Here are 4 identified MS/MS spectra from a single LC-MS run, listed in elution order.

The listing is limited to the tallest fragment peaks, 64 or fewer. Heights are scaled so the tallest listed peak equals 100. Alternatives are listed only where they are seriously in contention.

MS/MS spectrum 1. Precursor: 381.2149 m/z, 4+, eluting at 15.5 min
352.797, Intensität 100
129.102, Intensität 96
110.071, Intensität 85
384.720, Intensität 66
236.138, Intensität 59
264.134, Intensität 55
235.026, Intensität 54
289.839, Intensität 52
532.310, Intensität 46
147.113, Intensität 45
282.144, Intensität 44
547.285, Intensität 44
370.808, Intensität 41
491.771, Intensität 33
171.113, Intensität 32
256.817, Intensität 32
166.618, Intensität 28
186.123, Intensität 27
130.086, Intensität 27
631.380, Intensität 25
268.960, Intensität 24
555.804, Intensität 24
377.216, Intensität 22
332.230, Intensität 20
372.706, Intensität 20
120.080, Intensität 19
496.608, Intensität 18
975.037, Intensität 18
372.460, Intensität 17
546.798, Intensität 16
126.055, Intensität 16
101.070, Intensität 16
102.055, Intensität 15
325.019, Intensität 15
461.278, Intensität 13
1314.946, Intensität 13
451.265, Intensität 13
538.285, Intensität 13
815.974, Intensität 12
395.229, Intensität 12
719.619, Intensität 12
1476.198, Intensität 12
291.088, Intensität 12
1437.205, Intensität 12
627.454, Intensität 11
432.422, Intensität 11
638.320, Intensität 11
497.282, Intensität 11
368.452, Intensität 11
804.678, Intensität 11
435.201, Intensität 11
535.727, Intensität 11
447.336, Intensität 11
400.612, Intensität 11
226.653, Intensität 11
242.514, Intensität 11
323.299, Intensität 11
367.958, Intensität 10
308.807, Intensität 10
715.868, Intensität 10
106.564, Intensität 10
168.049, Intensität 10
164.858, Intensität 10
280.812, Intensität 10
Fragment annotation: 101.070 [imm Q], 102.055 [imm E], 110.071 [imm H], 129.102 [y1-H2O], 130.086 [y1-NH3], 147.113 [y1], 166.618 [y3²⁺], 256.817 [y7³⁺], 282.144 [b2-NH3], 289.839 [y8³⁺], 332.230 [y3], 384.720 [y7²⁺], 395.229 [b3-NH3], 451.265 [y12³⁺], 461.278 [y4], 491.771 [y9²⁺], 532.310 [y5], 546.798 [y10-H2O²⁺], 547.285 [y10-NH3²⁺], 555.804 [y10²⁺], 631.380 [y6], 638.320 [b5-NH3]
Best match: (+42.01)-QKLQDVHVAEGKK
P(correct): 99%
Molecular formula: C66H112N20O21; Explained intensity: 48%; Source protein: Myosin light chain kinase, smooth muscle (MYLK, Q15746); Organism: Homo sapiens; Neutral mass: 1520.830 Da; Order not shown by the fragments: K2-L3, G11-K12

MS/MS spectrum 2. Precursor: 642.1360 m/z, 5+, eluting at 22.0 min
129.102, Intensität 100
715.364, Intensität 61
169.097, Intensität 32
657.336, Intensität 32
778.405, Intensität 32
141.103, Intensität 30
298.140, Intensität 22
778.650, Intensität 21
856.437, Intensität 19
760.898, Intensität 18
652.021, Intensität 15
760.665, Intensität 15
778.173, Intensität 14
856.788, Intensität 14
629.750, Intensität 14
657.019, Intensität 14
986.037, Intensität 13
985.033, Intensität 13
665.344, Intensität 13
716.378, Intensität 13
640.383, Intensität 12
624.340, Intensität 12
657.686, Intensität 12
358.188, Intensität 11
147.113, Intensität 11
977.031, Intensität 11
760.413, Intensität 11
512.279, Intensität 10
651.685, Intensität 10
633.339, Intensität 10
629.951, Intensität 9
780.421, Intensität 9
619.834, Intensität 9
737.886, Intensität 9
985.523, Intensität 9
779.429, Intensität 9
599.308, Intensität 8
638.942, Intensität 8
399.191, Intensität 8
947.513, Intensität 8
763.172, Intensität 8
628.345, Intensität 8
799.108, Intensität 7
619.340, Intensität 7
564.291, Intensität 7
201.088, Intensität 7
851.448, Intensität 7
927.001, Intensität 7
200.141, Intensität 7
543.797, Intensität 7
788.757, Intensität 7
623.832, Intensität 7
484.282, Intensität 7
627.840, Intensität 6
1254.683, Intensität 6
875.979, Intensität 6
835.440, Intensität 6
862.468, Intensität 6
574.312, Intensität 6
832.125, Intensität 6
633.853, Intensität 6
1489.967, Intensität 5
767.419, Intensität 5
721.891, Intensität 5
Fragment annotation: 129.102 [y1-H2O], 141.103 [a2], 147.113 [y1], 169.097 [b2], 298.140 [b3], 358.188 [y6²⁺], 399.191 [b4], 484.282 [a5], 512.279 [b5], 619.340 [y17³⁺], 627.840 [b12²⁺], 628.345 [b12²⁺ M+1], 640.383 [b6], 651.685 [y18³⁺], 652.021 [y18³⁺ M+1], 657.336 [y12²⁺], 715.364 [y6], 788.757 [b23³⁺], 856.437 [y24³⁺], 947.513 [b18²⁺], 977.031 [y18²⁺], 1254.683 [b12]
Best match: PAETLKPM(+15.99)GNAKPAETLKPMGNAKPDENLK
P(correct): 85%
Close rivals: none of these - 15%
Molecular formula: C138H232N38O45S2; Explained intensity: 51%; Source protein: Myosin light chain kinase, smooth muscle (MYLK, Q15746); Organism: Homo sapiens; Neutral mass: 3205.644 Da; Order not shown by the fragments: P1-A2, P7-K12, A14-K18, P19-A23, P25-L29

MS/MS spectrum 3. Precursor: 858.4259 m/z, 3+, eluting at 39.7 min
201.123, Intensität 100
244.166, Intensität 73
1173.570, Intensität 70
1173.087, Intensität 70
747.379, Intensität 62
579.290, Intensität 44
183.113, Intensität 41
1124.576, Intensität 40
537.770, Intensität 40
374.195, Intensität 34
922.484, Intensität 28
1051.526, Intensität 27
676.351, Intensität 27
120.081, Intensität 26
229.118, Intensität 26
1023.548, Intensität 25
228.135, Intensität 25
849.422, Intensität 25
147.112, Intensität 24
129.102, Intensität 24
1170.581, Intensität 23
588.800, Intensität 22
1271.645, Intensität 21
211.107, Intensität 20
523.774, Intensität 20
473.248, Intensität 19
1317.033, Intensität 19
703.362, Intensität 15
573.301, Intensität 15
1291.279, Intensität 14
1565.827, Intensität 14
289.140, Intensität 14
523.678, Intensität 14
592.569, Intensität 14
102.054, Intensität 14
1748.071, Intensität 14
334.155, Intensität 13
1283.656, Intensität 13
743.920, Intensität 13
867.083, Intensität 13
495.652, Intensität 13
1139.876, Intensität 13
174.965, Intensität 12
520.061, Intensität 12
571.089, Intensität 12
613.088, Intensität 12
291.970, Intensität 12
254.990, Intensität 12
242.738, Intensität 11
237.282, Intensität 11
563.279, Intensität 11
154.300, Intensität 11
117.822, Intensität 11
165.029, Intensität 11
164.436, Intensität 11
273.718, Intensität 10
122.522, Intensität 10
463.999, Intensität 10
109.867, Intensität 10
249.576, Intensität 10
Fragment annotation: 102.054 [a1], 120.081 [imm F], 129.102 [y1-H2O], 147.112 [y1], 201.123 [a2], 211.107 [b2-H2O], 229.118 [b2], 244.166 [y2], 563.279 [b6-H2O], 579.290 [internal PSASHV], 922.484 [y7], 1170.581 [y9], 1173.087 [y21²⁺], 1173.570 [b12], 1271.645 [y10]
Best match: (+42.01)-SVPPSASHVAPTETFTYEWTVPK
P(correct): 90%
Molecular formula: C119H173N27O37; Explained intensity: 42%; Source protein: Ceruloplasmin (CP, P00450); Organism: Homo sapiens; Neutral mass: 2572.256 Da; Order not shown by the fragments: S1-V2, P3-T12, F15-T16, Y17-V21

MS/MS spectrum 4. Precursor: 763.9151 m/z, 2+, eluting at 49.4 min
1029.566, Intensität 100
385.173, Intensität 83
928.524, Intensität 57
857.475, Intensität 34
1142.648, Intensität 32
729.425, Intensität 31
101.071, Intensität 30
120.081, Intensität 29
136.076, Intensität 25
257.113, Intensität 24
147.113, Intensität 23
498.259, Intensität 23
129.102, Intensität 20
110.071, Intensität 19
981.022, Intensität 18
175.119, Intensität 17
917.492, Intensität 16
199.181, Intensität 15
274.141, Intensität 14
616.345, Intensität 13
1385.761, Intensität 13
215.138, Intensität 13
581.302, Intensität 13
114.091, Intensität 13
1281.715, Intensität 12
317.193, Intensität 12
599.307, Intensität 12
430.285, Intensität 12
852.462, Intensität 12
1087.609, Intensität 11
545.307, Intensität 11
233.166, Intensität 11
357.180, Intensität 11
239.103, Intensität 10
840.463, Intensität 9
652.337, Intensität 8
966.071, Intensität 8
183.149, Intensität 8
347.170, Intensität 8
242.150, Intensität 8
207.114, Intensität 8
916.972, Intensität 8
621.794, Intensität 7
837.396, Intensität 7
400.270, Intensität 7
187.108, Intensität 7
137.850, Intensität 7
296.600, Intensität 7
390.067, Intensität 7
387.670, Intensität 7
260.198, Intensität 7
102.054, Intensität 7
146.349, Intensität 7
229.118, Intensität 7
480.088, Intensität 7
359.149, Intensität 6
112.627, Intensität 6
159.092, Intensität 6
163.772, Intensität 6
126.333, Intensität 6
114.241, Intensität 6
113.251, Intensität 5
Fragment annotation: 101.071 [imm Q], 114.091 [a1], 175.119 [y1], 215.138 [internal LT], 229.118 [a2], 239.103 [b2-H2O], 242.150 [internal QL], 257.113 [b2], 317.193 [y3], 357.180 [a3], 385.173 [b3], 430.285 [y4], 498.259 [b4], 545.307 [y5], 581.302 [b5-H2O], 599.307 [b5], 616.345 [y6], 652.337 [b6-H2O], 729.425 [y7], 840.463 [y8-NH3], 857.475 [y8], 928.524 [y9], 1029.566 [y10], 1142.648 [y11], 1385.761 [y13]
Best match: (+42.01)-VDQLTAQLADLAAR
P(correct): 99%
Molecular formula: C65H111N19O23; Explained intensity: 60%; Source protein: Vinculin (VCL, P18206); Organism: Homo sapiens; Neutral mass: 1525.816 Da; Order not shown by the fragments: none

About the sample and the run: Species sampled: Homo sapiens. Peptides were generated by digestion with trypsin. Acquired with HCD fragmentation.